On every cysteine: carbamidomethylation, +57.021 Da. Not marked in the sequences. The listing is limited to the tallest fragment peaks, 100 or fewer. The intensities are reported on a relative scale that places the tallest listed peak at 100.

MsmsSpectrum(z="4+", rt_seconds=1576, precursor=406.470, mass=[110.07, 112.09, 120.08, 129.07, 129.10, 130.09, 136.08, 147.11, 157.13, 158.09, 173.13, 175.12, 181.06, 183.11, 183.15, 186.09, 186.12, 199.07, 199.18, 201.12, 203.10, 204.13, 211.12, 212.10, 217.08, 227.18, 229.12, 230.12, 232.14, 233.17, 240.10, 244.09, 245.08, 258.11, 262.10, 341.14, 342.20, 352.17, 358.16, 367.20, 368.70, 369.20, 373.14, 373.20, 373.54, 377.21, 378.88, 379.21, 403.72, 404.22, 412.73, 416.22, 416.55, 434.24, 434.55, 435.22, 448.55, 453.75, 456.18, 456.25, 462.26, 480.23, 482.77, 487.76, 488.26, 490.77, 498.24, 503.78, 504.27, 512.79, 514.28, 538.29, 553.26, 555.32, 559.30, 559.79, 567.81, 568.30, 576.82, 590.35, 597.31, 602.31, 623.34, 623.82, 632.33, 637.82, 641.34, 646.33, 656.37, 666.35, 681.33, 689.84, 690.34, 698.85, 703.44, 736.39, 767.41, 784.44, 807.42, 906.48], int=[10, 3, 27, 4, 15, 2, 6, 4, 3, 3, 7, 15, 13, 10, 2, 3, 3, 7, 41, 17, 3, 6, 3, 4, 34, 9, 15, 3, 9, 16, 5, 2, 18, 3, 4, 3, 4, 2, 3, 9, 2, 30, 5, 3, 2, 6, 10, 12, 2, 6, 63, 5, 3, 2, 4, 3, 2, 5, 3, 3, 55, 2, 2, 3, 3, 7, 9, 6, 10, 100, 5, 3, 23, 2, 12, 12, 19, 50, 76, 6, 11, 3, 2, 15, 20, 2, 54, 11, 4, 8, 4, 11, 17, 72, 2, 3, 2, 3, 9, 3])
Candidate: ILDEQTVARVEHGR
How sure: 0.99
Alternatives: none found
Elemental formula: C68H115N23O23; Monoisotopic mass: 1621.8536 Da; Matched intensity: 73%; Bond coverage: 12 of 13; Stretches of unproven order: none
Identified fragments: y1 175.12 | y2 232.14 | y3 369.20 | y4 498.24 | y5 597.31 | y6(2+) 377.21 | y7(2+) 412.73 | y8(2+) 462.26 | y9(2+) 512.79 | y10(2+) 576.82 | y11(2+) 641.34 | y12(2+) 698.85 | b2 227.18 | b3 342.20 | y1-NH3 158.09 | y3-NH3 352.17 | y4-H2O 480.23 | y6-NH3 736.39 | y6-NH3(2+) 368.70 | y7-NH3 807.42 | y7-H2O(2+) 403.72 | y7-NH3(2+) 404.22 | y8-NH3 906.48 | y8-NH3(2+) 453.75 | y9-H2O(2+) 503.78 | y9-NH3(2+) 504.27 | y10-H2O(2+) 567.81 | y10-NH3(2+) 568.30 | y11-H2O(2+) 632.33 | y12-H2O(2+) 689.84 | y12-NH3(2+) 690.34 | a2 199.18 | int TV-CO 173.13 | int TV-H2O 183.11 | int TV 201.12 | int DE-CO 217.08 | int LD 229.12 | int EQ-H2O 240.10 | int DE 245.08 | int EQ 258.11 | int LDE 358.16 | int DEQ 373.14 | int ARVE 456.25 | immonium H 110.07 | immonium R-NH3 112.09

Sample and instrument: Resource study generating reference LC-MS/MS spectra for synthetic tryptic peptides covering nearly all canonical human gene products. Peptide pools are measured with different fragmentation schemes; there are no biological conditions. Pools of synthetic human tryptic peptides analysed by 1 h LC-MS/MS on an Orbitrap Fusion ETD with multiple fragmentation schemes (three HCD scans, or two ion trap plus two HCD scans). Experimental condition: run type: standard. Acquired with HCD fragmentation. Origin: chemical peptide synthesis.